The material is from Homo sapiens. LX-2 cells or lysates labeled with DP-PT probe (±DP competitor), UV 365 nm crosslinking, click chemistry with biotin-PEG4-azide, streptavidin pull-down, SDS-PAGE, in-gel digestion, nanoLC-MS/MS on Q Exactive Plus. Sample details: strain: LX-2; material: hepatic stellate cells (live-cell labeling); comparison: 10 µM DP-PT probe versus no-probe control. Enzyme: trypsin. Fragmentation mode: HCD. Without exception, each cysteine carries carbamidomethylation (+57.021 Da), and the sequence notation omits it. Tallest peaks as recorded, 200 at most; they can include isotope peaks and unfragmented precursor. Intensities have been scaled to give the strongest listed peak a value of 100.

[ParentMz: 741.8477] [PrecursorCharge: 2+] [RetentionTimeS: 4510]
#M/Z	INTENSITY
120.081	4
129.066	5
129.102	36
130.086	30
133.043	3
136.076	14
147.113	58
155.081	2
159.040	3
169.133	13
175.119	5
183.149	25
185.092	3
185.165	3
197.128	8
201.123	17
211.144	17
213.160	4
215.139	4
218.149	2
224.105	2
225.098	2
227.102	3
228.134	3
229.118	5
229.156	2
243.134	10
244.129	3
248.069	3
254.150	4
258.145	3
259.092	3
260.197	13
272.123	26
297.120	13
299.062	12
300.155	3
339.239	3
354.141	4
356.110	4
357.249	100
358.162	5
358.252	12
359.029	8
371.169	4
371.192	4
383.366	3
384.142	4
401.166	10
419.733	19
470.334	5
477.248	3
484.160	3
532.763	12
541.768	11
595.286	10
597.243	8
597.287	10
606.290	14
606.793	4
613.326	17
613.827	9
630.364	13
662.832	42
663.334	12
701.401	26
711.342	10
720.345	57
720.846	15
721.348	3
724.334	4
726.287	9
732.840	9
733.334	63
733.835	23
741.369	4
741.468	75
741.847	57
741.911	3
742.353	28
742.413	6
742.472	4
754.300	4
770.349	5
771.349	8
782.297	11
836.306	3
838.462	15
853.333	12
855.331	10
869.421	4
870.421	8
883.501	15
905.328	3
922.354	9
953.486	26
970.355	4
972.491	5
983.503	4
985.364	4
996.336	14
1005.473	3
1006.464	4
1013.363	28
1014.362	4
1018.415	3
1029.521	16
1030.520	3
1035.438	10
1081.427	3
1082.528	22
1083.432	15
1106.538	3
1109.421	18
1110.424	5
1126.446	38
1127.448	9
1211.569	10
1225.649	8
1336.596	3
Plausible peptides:
* [+43.0058]-DLEEDHACIPIK, 80%
Peak annotations:
147.113,y1
260.197,y2
357.249,y3
470.334,y4
630.364,y5
701.401,y6
838.462,y7
419.733,y7^2
953.486,y8
477.248,y8^2
1082.528,y9
541.768,y9^2
1211.569,y10
606.290,y10^2
662.832,y11^2
159.040,b1
272.123,b2
401.166,b3
782.297,b6
853.333,b7
1013.363,b8
1126.446,b9
129.102,y1-18
130.086,y1-17
339.239,y3-18
532.763,y9-18^2
597.287,y10-18^2
244.129,a2
754.300,a6
985.364,a8
732.840,parent-18^2
733.334,parent-17^2
741.847,parent^2
183.149,IP-28 internal
211.144,IP internal
215.139,LE-28 internal
243.134,LE internal
259.092,EE internal
484.160,DHAC internal
133.043,immonium C(cam)
358.252,y3 iso1
606.793,y10^2 iso1
663.334,y11^2 iso1
733.835,parent-17^2 iso1
742.353,parent^2 iso1
1014.362,b8 iso1
1127.448,b9 iso1